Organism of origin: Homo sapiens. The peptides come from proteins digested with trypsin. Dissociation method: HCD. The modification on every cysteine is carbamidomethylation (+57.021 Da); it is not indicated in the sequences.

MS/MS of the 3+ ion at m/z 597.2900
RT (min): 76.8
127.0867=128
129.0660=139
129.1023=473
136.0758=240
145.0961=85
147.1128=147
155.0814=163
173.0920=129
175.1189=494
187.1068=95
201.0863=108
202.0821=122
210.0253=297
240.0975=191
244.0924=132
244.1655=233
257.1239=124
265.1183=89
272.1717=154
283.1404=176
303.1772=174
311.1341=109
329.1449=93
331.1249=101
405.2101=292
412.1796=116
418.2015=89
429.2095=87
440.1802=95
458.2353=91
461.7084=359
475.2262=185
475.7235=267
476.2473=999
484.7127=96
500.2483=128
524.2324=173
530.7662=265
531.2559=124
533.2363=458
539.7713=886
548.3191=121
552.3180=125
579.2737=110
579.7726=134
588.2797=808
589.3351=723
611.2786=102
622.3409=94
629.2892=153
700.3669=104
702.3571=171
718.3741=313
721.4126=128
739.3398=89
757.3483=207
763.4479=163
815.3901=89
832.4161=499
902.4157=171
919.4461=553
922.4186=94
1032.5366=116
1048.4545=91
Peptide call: ATQQAEQLSNELATER via the M+1 peak
Confidence in the match: favoured
Not ruled out: ATQQAEQ(deam)LSNELATER [outside chance]
The extra dalton could be deamidation or an isotope peak.
Protein match: Myosin-11 (MYH11, P35749) | Position in protein: 1762-1777 | Organism: Homo sapiens | Measured neutral mass: 1788.848 Da (M+1 peak)
Fragment annotation (first sequence): 175.1189 y1; 405.2101 y3; 476.2473 y4; 589.3351 y5; 718.3741 y6; 832.4161 y7; 919.4461 y8; 1032.5366 y9; 173.0920 b2; 429.2095 b4; 500.2483 b5; 629.2892 b6; 757.3483 b7; 458.2353 y4-H2O; 700.3669 y6-H2O; 815.3901 y7-NH3; 902.4157 y8-NH3; 155.0814 b2-H2O; 283.1404 b3-H2O; 412.1796 b4-NH3; 611.2786 b6-H2O; 739.3398 b7-H2O; 145.0961 a2; 201.0863 AE internal; 202.0821 SN internal; 244.0924 NE internal; 257.1239 QQ internal; 311.1341 QAE-H2O internal; 329.1449 QAE internal; 331.1249 SNE internal